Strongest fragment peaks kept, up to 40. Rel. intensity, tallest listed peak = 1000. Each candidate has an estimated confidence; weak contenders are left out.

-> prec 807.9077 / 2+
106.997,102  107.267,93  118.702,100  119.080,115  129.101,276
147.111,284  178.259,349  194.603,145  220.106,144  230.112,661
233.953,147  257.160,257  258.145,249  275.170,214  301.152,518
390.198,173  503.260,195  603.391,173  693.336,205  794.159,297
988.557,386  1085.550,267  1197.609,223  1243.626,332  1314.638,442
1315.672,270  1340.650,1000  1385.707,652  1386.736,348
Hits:
* TQAASAAIQFTIDQK + a sodium ion in place of a proton (+21.982 Da) (site open)	low, 40%
Precursor neutral mass: 1613.801 Da
Marked peaks: y1 (147.11), y2 (275.17), y9 (1085.55), y11 (1243.63), y13 (1385.71), b2 (230.11), b3 (301.15), b13 (1340.65), y1-H2O (129.10), y2-H2O (257.16), y2-NH3 (258.15)

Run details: Yeast (Saccharomyces cerevisiae) strains expressing HA-tagged Tom40 or a Tom40-18 variant were compared with a pdr5-deletion strain carrying the empty p426-ADH vector, four replicates each. The design likely probes proteins associated with the mitochondrial outer membrane translocase Tom40. Sample conditions: organism: Saccharomyces cerevisiae. Enzyme used for proteolysis: trypsin. How were the ions fragmented? By HCD.